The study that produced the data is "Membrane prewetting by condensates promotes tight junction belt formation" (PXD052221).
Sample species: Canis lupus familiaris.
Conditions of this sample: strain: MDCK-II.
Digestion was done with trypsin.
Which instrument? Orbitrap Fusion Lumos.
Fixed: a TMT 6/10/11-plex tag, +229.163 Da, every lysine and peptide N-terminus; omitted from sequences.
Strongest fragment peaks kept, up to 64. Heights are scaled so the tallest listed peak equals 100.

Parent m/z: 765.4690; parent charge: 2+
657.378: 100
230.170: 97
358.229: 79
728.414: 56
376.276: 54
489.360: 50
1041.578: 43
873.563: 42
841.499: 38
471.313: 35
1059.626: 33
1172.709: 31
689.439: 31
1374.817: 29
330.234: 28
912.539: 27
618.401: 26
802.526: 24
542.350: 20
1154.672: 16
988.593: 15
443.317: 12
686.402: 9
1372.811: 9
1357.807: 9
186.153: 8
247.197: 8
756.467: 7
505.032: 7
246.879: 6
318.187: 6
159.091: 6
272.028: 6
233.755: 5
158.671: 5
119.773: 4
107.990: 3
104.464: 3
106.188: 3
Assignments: 657.378 -> b4 | 230.170 -> cleaved tag | 358.229 -> b1 | 728.414 -> b5 | 376.276 -> y1 | 489.360 -> y2 | 1041.578 -> b8 | 873.563 -> y6 | 841.499 -> b6 | 471.313 -> b2 | 1059.626 -> y8 | 1172.709 -> y9 | 689.439 -> y4 | 330.234 -> a1 | 912.539 -> b7 | 618.401 -> y3 | 802.526 -> y5 | 542.350 -> b3 | 1154.672 -> b9 | 988.593 -> y7 | 443.317 -> a2 | 756.467 -> precursor-18^2
Rank 1: QLADALAELK [0.99]
Modified residues: only the fixed ones
Formula: C63[13C]8H122N14[15N]2O20
Explained intensity: 87%
Bond coverage: 9 of 9
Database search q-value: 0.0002
Protein: Tax1 binding protein 1 (TAX1BP1, A0A8I3RZI9)
Position in protein: 404-413
Species: Canis lupus
Stretches of unproven order: none